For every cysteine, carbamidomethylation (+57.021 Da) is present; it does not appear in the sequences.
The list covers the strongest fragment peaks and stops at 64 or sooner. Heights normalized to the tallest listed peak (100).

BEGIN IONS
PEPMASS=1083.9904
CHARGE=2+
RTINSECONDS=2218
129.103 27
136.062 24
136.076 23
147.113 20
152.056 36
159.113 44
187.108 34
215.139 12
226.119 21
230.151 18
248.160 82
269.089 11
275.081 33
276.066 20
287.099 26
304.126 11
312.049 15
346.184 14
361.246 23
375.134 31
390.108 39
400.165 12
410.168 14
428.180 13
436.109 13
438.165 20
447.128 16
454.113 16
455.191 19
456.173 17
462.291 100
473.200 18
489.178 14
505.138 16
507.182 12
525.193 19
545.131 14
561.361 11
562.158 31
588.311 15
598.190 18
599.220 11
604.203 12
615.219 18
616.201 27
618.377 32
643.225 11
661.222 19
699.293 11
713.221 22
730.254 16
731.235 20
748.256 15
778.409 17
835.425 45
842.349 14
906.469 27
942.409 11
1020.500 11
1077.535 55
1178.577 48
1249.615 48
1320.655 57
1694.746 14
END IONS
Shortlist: {"SVGDNCDVAATGNAGCGVTITK": 0.99}
Modifications: only the fixed ones
Monoisotopic mass: 2165.9681 Da
Error: -0.9 ppm
Bond coverage: 17 of 21
Source protein: Endo-1,3(4)-beta-glucanase (PROFUN_00275, A0A2P6NXX2)
Protein positions: 274-295
Species: Planoprotostelium fungivorum
Order taken from the database: S1-V2, G3-N5, C6-D7
Fragment matches: {"y1-H2O": 129.103, "y1": 147.113, "a2": 159.113, "b2": 187.108, "int TI": 215.139, "b3-H2O": 226.119, "y2-H2O": 230.151, "y2": 248.160, "int NC": 275.081, "int CD": 276.066, "int GDN": 287.099, "y3": 361.246, "int CDV": 375.134, "int DNC": 390.108, "int GDNC": 447.128, "b5-H2O": 455.191, "b5-NH3": 456.173, "y4": 462.291, "b5": 473.200, "int NCDV": 489.178, "y5": 561.361, "b6-H2O": 615.219, "b6-NH3": 616.201, "y6": 618.377, "b7-H2O": 730.254, "b7-NH3": 731.235, "b7": 748.256, "y7": 778.409, "y8": 835.425, "y9": 906.469, "y10": 1020.500, "y11": 1077.535, "y12": 1178.577, "y13": 1249.615, "y14": 1320.655}

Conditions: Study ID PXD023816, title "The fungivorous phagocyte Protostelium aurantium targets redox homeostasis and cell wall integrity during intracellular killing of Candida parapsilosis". Organisms in this study: Lodderomyces parapsilosis and Planoprotostelium fungivorum. Conditions of this sample: material: amoeba trophozoite cytoplasmic granules; medium: 2 mM phosphate buffer with Candida parapsilosis as food; extract: 2% acetic acid extract of membrane pellet, 10 kDa concentrated. Enzyme used for proteolysis: trypsin. MS/MS acquired on Q Exactive HF.